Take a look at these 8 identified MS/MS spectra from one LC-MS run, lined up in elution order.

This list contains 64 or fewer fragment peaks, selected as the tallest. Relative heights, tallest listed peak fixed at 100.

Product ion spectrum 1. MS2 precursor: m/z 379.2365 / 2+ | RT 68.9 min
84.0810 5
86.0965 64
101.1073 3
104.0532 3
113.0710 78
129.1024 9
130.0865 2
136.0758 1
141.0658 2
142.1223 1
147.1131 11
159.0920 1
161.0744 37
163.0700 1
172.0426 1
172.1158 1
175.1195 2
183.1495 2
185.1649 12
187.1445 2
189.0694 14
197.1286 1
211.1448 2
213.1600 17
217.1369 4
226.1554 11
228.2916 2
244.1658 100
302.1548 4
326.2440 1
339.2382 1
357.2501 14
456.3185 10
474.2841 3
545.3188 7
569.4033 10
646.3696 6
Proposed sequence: GMIVIPK
P(correct): 99%
Could also be: nothing close
Bonds covered: 5 of 6; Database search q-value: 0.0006; Order not fixed by the main ion series: G1-M2
Fragment ions:
84.0810 5 imm K-NH3
86.0965 64 imm L/I
101.1073 3 imm K
104.0532 3 imm M
113.0710 78 unknown
129.1024 9 y1-H2O
130.0865 2 y1-NH3
136.0758 1 unknown
141.0658 2 unknown
142.1223 1 unknown
147.1131 11 y1
159.0920 1 unknown
161.0744 37 a2
163.0700 1 unknown
172.0426 1 unknown
172.1158 1 unknown
175.1195 2 unknown
183.1495 2 int IP-CO
185.1649 12 int IV-CO
187.1445 2 unknown
189.0694 14 b2
197.1286 1 unknown
211.1448 2 int IP
213.1600 17 int IV
217.1369 4 unknown
226.1554 11 y2-H2O
228.2916 2 unknown
244.1658 100 y2
302.1548 4 b3
326.2440 1 int IVI
339.2382 1 y3-H2O
357.2501 14 y3
456.3185 10 y4
474.2841 3 unknown
545.3188 7 unknown
569.4033 10 y5
646.3696 6 unknown

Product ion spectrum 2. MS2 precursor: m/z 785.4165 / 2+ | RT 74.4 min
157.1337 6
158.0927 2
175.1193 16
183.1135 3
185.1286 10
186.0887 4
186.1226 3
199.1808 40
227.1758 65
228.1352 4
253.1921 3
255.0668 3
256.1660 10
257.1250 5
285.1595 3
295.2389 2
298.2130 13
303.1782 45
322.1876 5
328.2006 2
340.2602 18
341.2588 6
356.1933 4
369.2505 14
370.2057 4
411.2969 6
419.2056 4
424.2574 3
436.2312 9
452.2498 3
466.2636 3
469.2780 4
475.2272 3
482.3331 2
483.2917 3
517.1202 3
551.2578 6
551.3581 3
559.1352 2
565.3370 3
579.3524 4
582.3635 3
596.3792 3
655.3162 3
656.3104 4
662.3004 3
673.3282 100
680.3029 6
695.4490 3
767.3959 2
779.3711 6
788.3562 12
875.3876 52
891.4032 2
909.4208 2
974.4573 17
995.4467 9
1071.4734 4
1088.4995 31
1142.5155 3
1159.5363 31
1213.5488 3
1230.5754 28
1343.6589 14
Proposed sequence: ILLAANVSDPTGDQR
P(correct): 99%
Could also be: nothing close
Bonds covered: 11 of 14; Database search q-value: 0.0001; Order not fixed by the main ion series: P10-T11, G12-D13
Fragment ions:
157.1337 6 int LA-CO
158.0927 2 y1-NH3
175.1193 16 y1
183.1135 3 unknown
185.1286 10 int LA
186.0887 4 int AN
186.1226 3 unknown
199.1808 40 a2
227.1758 65 b2
228.1352 4 unknown
253.1921 3 unknown
255.0668 3 unknown
256.1660 10 int LAA
257.1250 5 int AAN
285.1595 3 unknown
295.2389 2 unknown
298.2130 13 int LLA
303.1782 45 y2
322.1876 5 unknown
328.2006 2 unknown
340.2602 18 b3
341.2588 6 unknown
356.1933 4 int AANV
369.2505 14 int LLAA
370.2057 4 unknown
411.2969 6 b4
419.2056 4 unknown
424.2574 3 unknown
436.2312 9 unknown
452.2498 3 unknown
466.2636 3 unknown
469.2780 4 unknown
475.2272 3 y4
482.3331 2 b5
483.2917 3 unknown
517.1202 3 unknown
551.2578 6 unknown
551.3581 3 unknown
559.1352 2 unknown
565.3370 3 unknown
579.3524 4 b6-NH3
582.3635 3 unknown
596.3792 3 b6
655.3162 3 y6-H2O
656.3104 4 unknown
662.3004 3 unknown
673.3282 100 y6
680.3029 6 unknown
695.4490 3 b7
767.3959 2 unknown
779.3711 6 unknown
788.3562 12 y7
875.3876 52 y8
891.4032 2 unknown
909.4208 2 unknown
974.4573 17 y9
995.4467 9 unknown
1071.4734 4 y10-NH3
1088.4995 31 y10
1142.5155 3 y11-NH3
1159.5363 31 y11
1213.5488 3 y12-NH3
1230.5754 28 y12
1343.6589 14 y13

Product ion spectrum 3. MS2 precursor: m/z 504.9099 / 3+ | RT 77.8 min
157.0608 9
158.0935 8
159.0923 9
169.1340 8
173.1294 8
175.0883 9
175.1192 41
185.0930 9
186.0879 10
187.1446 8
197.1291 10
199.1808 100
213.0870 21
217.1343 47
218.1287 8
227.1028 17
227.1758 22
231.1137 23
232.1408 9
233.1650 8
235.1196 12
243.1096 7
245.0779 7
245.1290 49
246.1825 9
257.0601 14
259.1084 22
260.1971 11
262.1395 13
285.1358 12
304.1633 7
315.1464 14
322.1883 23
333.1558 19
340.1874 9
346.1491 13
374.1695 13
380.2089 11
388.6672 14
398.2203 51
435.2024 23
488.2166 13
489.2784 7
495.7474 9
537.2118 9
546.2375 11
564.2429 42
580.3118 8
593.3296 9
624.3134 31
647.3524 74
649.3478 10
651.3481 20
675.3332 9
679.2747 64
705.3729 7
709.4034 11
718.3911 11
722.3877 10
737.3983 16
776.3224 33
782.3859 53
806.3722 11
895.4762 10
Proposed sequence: LFHPELPDEMER
P(correct): 99%
Could also be: nothing close
Bonds covered: 8 of 11; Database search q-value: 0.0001; Order not fixed by the main ion series: L1-H3, P4-E5
Fragment ions:
157.0608 9 unknown
158.0935 8 y1-NH3
159.0923 9 unknown
169.1340 8 unknown
173.1294 8 unknown
175.0883 9 unknown
175.1192 41 y1
185.0930 9 unknown
186.0879 10 unknown
187.1446 8 unknown
197.1291 10 unknown
199.1808 100 unknown
213.0870 21 unknown
217.1343 47 unknown
218.1287 8 unknown
227.1028 17 unknown
227.1758 22 unknown
231.1137 23 unknown
232.1408 9 unknown
233.1650 8 a2
235.1196 12 unknown
243.1096 7 unknown
245.0779 7 unknown
245.1290 49 unknown
246.1825 9 unknown
257.0601 14 unknown
259.1084 22 unknown
260.1971 11 unknown
262.1395 13 unknown
285.1358 12 unknown
304.1633 7 y2
315.1464 14 unknown
322.1883 23 unknown
333.1558 19 unknown
340.1874 9 int PEL
346.1491 13 unknown
374.1695 13 unknown
380.2089 11 b3-H2O
388.6672 14 y6²⁺
398.2203 51 b3
435.2024 23 y3
488.2166 13 unknown
489.2784 7 unknown
495.7474 9 unknown
537.2118 9 unknown
546.2375 11 y4-H2O
564.2429 42 y4
580.3118 8 unknown
593.3296 9 unknown
624.3134 31 b5
647.3524 74 unknown
649.3478 10 unknown
651.3481 20 unknown
675.3332 9 unknown
679.2747 64 y5
705.3729 7 unknown
709.4034 11 a6
718.3911 11 unknown
722.3877 10 unknown
737.3983 16 b6
776.3224 33 y6
782.3859 53 unknown
806.3722 11 unknown
895.4762 10 unknown

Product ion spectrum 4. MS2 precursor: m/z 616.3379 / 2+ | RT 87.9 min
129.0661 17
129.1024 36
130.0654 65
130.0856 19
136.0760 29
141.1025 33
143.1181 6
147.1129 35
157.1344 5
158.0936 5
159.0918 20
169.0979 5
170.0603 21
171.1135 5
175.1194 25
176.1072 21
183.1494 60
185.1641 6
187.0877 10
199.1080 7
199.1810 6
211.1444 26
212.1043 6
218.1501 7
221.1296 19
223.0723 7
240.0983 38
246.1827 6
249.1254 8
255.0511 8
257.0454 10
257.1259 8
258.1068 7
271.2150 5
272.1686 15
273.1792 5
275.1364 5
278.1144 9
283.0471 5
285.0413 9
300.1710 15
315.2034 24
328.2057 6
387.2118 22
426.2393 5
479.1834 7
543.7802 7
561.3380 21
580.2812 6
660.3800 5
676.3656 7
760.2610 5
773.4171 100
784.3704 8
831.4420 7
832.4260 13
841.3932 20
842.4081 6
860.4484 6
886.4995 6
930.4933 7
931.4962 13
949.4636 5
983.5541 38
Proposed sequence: FTPLPDSVLSR
P(correct): 99%
Could also be: nothing close
Bonds covered: 6 of 10; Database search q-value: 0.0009; Order not fixed by the main ion series: F1-T2, S7-S10
Fragment ions:
129.0661 17 unknown
129.1024 36 unknown
130.0654 65 unknown
130.0856 19 unknown
136.0760 29 unknown
141.1025 33 unknown
143.1181 6 unknown
147.1129 35 unknown
157.1344 5 unknown
158.0936 5 y1-NH3
159.0918 20 unknown
169.0979 5 unknown
170.0603 21 unknown
171.1135 5 unknown
175.1194 25 y1
176.1072 21 unknown
183.1494 60 unknown
185.1641 6 unknown
187.0877 10 unknown
199.1080 7 unknown
199.1810 6 unknown
211.1444 26 unknown
212.1043 6 unknown
218.1501 7 unknown
221.1296 19 a2
223.0723 7 unknown
240.0983 38 unknown
246.1827 6 unknown
249.1254 8 b2
255.0511 8 unknown
257.0454 10 unknown
257.1259 8 unknown
258.1068 7 unknown
271.2150 5 unknown
272.1686 15 y5-H2O²⁺
273.1792 5 unknown
275.1364 5 unknown
278.1144 9 unknown
283.0471 5 unknown
285.0413 9 unknown
300.1710 15 unknown
315.2034 24 unknown
328.2057 6 unknown
387.2118 22 y7²⁺
426.2393 5 unknown
479.1834 7 unknown
543.7802 7 unknown
561.3380 21 y5
580.2812 6 unknown
660.3800 5 unknown
676.3656 7 y6
760.2610 5 unknown
773.4171 100 y7
784.3704 8 unknown
831.4420 7 unknown
832.4260 13 unknown
841.3932 20 unknown
842.4081 6 unknown
860.4484 6 unknown
886.4995 6 y8
930.4933 7 unknown
931.4962 13 unknown
949.4636 5 unknown
983.5541 38 y9

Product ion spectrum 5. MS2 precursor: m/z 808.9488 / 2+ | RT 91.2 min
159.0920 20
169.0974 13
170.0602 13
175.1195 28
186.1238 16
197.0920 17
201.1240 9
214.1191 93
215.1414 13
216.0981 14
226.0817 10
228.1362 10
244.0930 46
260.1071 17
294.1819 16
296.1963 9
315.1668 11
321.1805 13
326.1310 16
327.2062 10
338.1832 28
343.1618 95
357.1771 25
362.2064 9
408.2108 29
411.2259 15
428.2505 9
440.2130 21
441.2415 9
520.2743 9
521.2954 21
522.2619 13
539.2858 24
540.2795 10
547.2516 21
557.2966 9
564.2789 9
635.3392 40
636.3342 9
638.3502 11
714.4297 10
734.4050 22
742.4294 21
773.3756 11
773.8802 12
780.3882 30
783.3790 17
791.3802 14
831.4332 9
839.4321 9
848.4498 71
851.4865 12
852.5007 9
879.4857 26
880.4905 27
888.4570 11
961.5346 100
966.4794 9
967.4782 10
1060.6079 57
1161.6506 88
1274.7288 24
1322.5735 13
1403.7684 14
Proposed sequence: VNELTVINVNLSSSK
P(correct): 99%
Could also be: nothing close
Bonds covered: 11 of 14; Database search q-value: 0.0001; Order not fixed by the main ion series: V1-N2, S13-K15
Fragment ions:
159.0920 20 unknown
169.0974 13 unknown
170.0602 13 unknown
175.1195 28 unknown
186.1238 16 a2
197.0920 17 b2-NH3
201.1240 9 int TV
214.1191 93 b2
215.1414 13 int LT
216.0981 14 int NE-CO
226.0817 10 int NE-H2O
228.1362 10 int IN
244.0930 46 int NE
260.1071 17 unknown
294.1819 16 unknown
296.1963 9 unknown
315.1668 11 a3
321.1805 13 y3
326.1310 16 b3-NH3
327.2062 10 int VIN
338.1832 28 unknown
343.1618 95 b3
357.1771 25 int NEL
362.2064 9 unknown
408.2108 29 y4
411.2259 15 unknown
428.2505 9 int TVIN
440.2130 21 unknown
441.2415 9 unknown
520.2743 9 unknown
521.2954 21 y5
522.2619 13 unknown
539.2858 24 b5-H2O
540.2795 10 unknown
547.2516 21 unknown
557.2966 9 b5
564.2789 9 unknown
635.3392 40 y6
636.3342 9 unknown
638.3502 11 b6-H2O
714.4297 10 unknown
734.4050 22 y7
742.4294 21 unknown
773.3756 11 unknown
773.8802 12 unknown
780.3882 30 unknown
783.3790 17 unknown
791.3802 14 unknown
831.4332 9 y8-NH3
839.4321 9 unknown
848.4498 71 y8
851.4865 12 unknown
852.5007 9 unknown
879.4857 26 unknown
880.4905 27 unknown
888.4570 11 unknown
961.5346 100 y9
966.4794 9 unknown
967.4782 10 unknown
1060.6079 57 y10
1161.6506 88 y11
1274.7288 24 y12
1322.5735 13 unknown
1403.7684 14 y13

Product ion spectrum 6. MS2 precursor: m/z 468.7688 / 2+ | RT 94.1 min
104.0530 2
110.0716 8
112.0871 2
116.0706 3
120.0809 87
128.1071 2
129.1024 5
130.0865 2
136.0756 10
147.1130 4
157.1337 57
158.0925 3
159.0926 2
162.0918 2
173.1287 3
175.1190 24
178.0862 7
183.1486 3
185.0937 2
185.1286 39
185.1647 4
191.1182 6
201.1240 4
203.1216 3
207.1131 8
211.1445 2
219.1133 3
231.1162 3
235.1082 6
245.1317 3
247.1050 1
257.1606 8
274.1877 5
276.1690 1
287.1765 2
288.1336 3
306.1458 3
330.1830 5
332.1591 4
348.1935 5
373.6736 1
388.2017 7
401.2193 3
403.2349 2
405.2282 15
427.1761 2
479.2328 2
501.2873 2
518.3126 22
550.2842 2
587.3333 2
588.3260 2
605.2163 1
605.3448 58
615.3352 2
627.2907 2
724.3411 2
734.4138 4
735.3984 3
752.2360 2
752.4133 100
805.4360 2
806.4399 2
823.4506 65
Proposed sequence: IAFSLMVR
P(correct): 99%
Could also be: nothing close
Bonds covered: 7 of 7; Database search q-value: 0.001; Order not fixed by the main ion series: none
Fragment ions:
104.0530 2 imm M
110.0716 8 unknown
112.0871 2 imm R-NH3
116.0706 3 unknown
120.0809 87 imm F
128.1071 2 unknown
129.1024 5 unknown
130.0865 2 unknown
136.0756 10 unknown
147.1130 4 unknown
157.1337 57 a2
158.0925 3 y1-NH3
159.0926 2 unknown
162.0918 2 unknown
173.1287 3 int SL-CO
175.1190 24 y1
178.0862 7 unknown
183.1486 3 unknown
185.0937 2 unknown
185.1286 39 b2
185.1647 4 unknown
191.1182 6 int AF-CO
201.1240 4 int SL
203.1216 3 int MV-CO
207.1131 8 int FS-CO
211.1445 2 unknown
219.1133 3 int AF
231.1162 3 int MV
235.1082 6 int FS
245.1317 3 int LM
247.1050 1 unknown
257.1606 8 y2-NH3
274.1877 5 y2
276.1690 1 unknown
287.1765 2 unknown
288.1336 3 int AFS-H2O
306.1458 3 int AFS
330.1830 5 int FSL-H2O
332.1591 4 unknown
348.1935 5 int FSL
373.6736 1 unknown
388.2017 7 y3-NH3
401.2193 3 b4-H2O
403.2349 2 unknown
405.2282 15 y3
427.1761 2 unknown
479.2328 2 int FSLM
501.2873 2 y4-NH3
518.3126 22 y4
550.2842 2 unknown
587.3333 2 y5-H2O
588.3260 2 unknown
605.2163 1 unknown
605.3448 58 y5
615.3352 2 unknown
627.2907 2 unknown
724.3411 2 unknown
734.4138 4 unknown
735.3984 3 unknown
752.2360 2 unknown
752.4133 100 y6
805.4360 2 y7-H2O
806.4399 2 unknown
823.4506 65 y7

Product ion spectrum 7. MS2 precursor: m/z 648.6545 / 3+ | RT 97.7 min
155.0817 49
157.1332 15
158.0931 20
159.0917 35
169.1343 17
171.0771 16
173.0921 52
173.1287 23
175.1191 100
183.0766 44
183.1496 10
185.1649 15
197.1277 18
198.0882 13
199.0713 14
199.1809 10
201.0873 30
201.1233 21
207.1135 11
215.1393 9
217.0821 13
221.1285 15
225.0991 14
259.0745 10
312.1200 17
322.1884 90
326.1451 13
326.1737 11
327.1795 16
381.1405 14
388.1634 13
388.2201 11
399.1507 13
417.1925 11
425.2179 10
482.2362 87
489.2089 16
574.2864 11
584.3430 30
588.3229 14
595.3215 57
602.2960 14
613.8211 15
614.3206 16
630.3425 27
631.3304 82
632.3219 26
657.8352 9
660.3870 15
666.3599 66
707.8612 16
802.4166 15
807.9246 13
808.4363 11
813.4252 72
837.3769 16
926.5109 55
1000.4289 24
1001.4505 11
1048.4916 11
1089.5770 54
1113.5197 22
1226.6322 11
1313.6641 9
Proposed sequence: EAESITSHYLFALGSYR
P(correct): 99%
Could also be: nothing close
Bonds covered: 13 of 16; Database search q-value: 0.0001; Order not fixed by the main ion series: E1-A2, S4-I5, S15-Y16
Fragment ions:
155.0817 49 unknown
157.1332 15 unknown
158.0931 20 y1-NH3
159.0917 35 unknown
169.1343 17 unknown
171.0771 16 unknown
173.0921 52 a2
173.1287 23 int SI-CO
175.1191 100 y1
183.0766 44 b2-H2O
183.1496 10 unknown
185.1649 15 unknown
197.1277 18 int IT-H2O
198.0882 13 unknown
199.0713 14 int ES-H2O
199.1809 10 unknown
201.0873 30 b2
201.1233 21 int SI
207.1135 11 unknown
215.1393 9 int IT
217.0821 13 int ES
221.1285 15 unknown
225.0991 14 int SH
259.0745 10 unknown
312.1200 17 b3-H2O
322.1884 90 unknown
326.1451 13 int TSH
326.1737 11 unknown
327.1795 16 unknown
381.1405 14 unknown
388.1634 13 int SHY
388.2201 11 unknown
399.1507 13 b4-H2O
417.1925 11 unknown
425.2179 10 y3
482.2362 87 y4
489.2089 16 int TSHY
574.2864 11 unknown
584.3430 30 unknown
588.3229 14 unknown
595.3215 57 y5
602.2960 14 unknown
613.8211 15 y10²⁺
614.3206 16 y10²⁺ 13C
630.3425 27 unknown
631.3304 82 unknown
632.3219 26 unknown
657.8352 9 unknown
660.3870 15 unknown
666.3599 66 y6
707.8612 16 y12²⁺
802.4166 15 unknown
807.9246 13 y14²⁺
808.4363 11 unknown
813.4252 72 y7
837.3769 16 b8-H2O
926.5109 55 y8
1000.4289 24 b9-H2O
1001.4505 11 unknown
1048.4916 11 unknown
1089.5770 54 y9
1113.5197 22 b10-H2O
1226.6322 11 y10
1313.6641 9 y11

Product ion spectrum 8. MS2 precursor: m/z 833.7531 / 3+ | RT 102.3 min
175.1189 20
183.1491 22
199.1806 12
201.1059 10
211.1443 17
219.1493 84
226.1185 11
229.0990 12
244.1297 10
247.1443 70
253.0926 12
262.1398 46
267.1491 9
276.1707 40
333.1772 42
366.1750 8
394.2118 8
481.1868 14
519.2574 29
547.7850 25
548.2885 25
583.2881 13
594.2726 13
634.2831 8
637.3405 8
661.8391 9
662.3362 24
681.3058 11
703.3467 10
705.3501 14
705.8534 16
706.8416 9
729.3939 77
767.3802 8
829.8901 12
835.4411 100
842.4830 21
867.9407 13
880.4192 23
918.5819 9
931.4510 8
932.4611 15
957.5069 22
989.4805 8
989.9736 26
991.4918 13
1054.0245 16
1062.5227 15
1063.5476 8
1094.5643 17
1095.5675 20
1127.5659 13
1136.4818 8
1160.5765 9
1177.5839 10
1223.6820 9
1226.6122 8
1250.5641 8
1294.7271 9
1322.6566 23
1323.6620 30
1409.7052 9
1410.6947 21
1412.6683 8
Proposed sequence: VFFKDEGGPISPMHDIPLWADK
P(correct): 99%
Could also be: nothing close
Bonds covered: 14 of 21; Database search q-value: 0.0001; Order not fixed by the main ion series: V1-F2, E6-G8, P9-I10, P12-M13, P17-L18, D21-K22
Fragment ions:
175.1189 20 unknown
183.1491 22 int PI-CO
199.1806 12 unknown
201.1059 10 int PM-CO
211.1443 17 int PI
219.1493 84 a2
226.1185 11 unknown
229.0990 12 int PM
244.1297 10 y2-H2O
247.1443 70 b2
253.0926 12 int HD
262.1398 46 y2
267.1491 9 unknown
276.1707 40 int FK
333.1772 42 y3
366.1750 8 int HDI
394.2118 8 b3
481.1868 14 int PMHD
519.2574 29 y4
547.7850 25 y9²⁺
548.2885 25 y9²⁺ 13C
583.2881 13 int PLWAD
594.2726 13 int PMHDI
634.2831 8 unknown
637.3405 8 b5
661.8391 9 y11²⁺
662.3362 24 unknown
681.3058 11 unknown
703.3467 10 b13²⁺
705.3501 14 y12²⁺
705.8534 16 y12²⁺ 13C
706.8416 9 unknown
729.3939 77 y6
767.3802 8 unknown
829.8901 12 unknown
835.4411 100 unknown
842.4830 21 y7
867.9407 13 unknown
880.4192 23 b8
918.5819 9 unknown
931.4510 8 unknown
932.4611 15 unknown
957.5069 22 y8
989.4805 8 y18²⁺
989.9736 26 unknown
991.4918 13 unknown
1054.0245 16 unknown
1062.5227 15 unknown
1063.5476 8 unknown
1094.5643 17 y9
1095.5675 20 y9 13C
1127.5659 13 unknown
1136.4818 8 unknown
1160.5765 9 b11-NH3
1177.5839 10 b11
1223.6820 9 unknown
1226.6122 8 unknown
1250.5641 8 unknown
1294.7271 9 unknown
1322.6566 23 y11
1323.6620 30 y11 13C
1409.7052 9 y12
1410.6947 21 unknown
1412.6683 8 unknown

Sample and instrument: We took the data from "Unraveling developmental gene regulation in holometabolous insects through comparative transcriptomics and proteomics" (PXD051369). The sample comes from Bombyx mori. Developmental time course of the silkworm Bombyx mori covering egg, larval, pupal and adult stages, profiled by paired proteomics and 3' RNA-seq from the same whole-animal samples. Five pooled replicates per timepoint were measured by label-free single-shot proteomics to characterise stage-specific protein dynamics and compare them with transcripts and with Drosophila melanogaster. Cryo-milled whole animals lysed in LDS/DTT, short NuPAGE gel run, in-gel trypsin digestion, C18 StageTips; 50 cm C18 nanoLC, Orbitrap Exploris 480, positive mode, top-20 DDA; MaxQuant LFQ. Enzyme: trypsin. Acquisition details: instrument Orbitrap Exploris 480, fragmentation HCD.